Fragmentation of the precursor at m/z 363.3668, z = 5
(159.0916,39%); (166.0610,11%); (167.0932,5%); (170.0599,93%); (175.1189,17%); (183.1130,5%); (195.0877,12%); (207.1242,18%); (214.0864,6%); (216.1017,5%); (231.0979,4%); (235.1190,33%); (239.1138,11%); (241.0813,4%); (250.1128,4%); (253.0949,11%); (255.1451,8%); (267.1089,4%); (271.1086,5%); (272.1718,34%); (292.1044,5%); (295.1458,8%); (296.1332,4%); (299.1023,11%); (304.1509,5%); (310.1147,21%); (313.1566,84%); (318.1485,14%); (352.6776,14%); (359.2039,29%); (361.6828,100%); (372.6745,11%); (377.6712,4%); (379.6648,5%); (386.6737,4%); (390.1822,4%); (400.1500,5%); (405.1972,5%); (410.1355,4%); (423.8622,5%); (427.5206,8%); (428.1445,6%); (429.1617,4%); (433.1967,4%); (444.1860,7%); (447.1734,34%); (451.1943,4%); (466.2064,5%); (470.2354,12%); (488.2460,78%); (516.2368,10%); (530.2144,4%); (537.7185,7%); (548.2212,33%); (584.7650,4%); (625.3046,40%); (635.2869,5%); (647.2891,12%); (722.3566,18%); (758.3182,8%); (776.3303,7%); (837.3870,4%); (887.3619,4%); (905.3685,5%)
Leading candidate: WQ[Deamidated]EVTHGHDPHESPR
Conf.: 98%
Chemical formula: C78H109N25O26; Monoisotopic mass: 1811.7976 Da; Matched intensity: 70%; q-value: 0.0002; Organism: Ferrimicrobium acidiphilum; Order taken from the database: W1-V4, G7-H8
Marked peaks:
(159.0916,39%) Imm-W; (166.0610,11%) ?; (167.0932,5%) internal HG-CO; (170.0599,93%) ?; (175.1189,17%) y1; (183.1130,5%) ?; (195.0877,12%) internal HG; (207.1242,18%) internal PH-CO; (214.0864,6%) ?; (216.1017,5%) ?; (231.0979,4%) ?; (235.1190,33%) internal PH; (239.1138,11%) internal TH; (241.0813,4%) ?; (250.1128,4%) ?; (253.0949,11%) internal HD; (255.1451,8%) y2-NH3; (267.1089,4%) internal HE; (271.1086,5%) ?; (272.1718,34%) y2; (292.1044,5%) ?; (295.1458,8%) ?; (296.1332,4%) internal THG; (299.1023,11%) b2-NH3; (304.1509,5%) y5-H2O++; (310.1147,21%) internal GHD; (313.1566,84%) y5++; (318.1485,14%) ?; (352.6776,14%) y6-H2O++; (359.2039,29%) y3; (361.6828,100%) y6++; (372.6745,11%) ?; (377.6712,4%) ?; (379.6648,5%) ?; (386.6737,4%) ?; (390.1822,4%) y10+++; (400.1500,5%) ?; (405.1972,5%) ?; (410.1355,4%) ?; (423.8622,5%) y11+++; (427.5206,8%) ?; (428.1445,6%) b3-NH3; (429.1617,4%) ?; (433.1967,4%) internal THGH; (444.1860,7%) ?; (447.1734,34%) internal HGHD; (451.1943,4%) internal PHES; (466.2064,5%) ?; (470.2354,12%) y4-H2O; (488.2460,78%) y4; (516.2368,10%) y9++; (530.2144,4%) ?; (537.7185,7%) b9-NH3++; (548.2212,33%) ?; (584.7650,4%) y10++; (625.3046,40%) y5; (635.2869,5%) y11++; (647.2891,12%) ?; (722.3566,18%) y6; (758.3182,8%) ?; (776.3303,7%) ?; (837.3870,4%) y7; (887.3619,4%) ?; (905.3685,5%) ?

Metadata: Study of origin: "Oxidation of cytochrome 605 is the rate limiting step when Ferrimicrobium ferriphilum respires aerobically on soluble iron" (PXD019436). The origin of the sample is Ferrimicrobium acidiphilum DSM 19497. Proteolysis: trypsin. Tandem mass spectra were obtained on Orbitrap Fusion by means of HCD fragmentation.